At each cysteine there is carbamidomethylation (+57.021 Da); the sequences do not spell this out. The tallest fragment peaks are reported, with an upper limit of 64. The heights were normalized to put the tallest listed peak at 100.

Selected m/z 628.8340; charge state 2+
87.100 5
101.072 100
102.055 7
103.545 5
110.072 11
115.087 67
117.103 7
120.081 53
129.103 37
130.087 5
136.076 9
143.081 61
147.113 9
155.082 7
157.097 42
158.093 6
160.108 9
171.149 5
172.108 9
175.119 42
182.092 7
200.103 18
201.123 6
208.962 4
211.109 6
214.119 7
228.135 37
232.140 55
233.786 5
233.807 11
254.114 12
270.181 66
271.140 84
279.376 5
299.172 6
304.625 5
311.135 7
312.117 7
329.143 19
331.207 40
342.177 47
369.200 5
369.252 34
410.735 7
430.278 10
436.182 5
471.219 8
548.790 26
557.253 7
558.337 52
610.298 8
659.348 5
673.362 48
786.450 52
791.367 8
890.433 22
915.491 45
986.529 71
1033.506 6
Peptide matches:
  (+43.01)-VQAELDQVVGR | very strong
Modified residues: carbamylation on the N-terminus | Formula: C52H89N17O19 | Error: +1.1 ppm | Source protein: Cytochrome P450 1B1 (CYP1B1, Q16678) | Protein's organism: Homo sapiens | Observed mass: 1255.653 Da | Order taken from the database: none
Ions assigned: y1 = 175.12; y2 = 232.14; y3 = 331.21; y4 = 430.28; y5 = 558.34; y6 = 673.36; y7 = 786.45; y8 = 915.49; y9 = 986.53; b1 = 143.08; b2 = 271.14; b3 = 342.18; b4 = 471.22; y1-NH3 = 158.09; y10-H2O 2+ = 548.79; b2-NH3 = 254.11; a1 = 115.09; internal-VG-CO = 129.10; internal-VG = 157.10; internal-QA-CO = 172.11; internal-QA = 200.10; internal-QV = 228.14; internal-QAE-H2O = 311.14; internal-QAE = 329.14; immonium Q = 101.07; immonium E = 102.06

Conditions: Sample source (organism): Homo sapiens. Experimental condition: material: lung tissue; clinical group: adjacent non-tumor lung; method: label-free LC-MS/MS, Q Exactive, basic reversed-phase fractionation; fraction: bRPLC fraction 08. Enzyme: trypsin. Precursor fragmentation: HCD.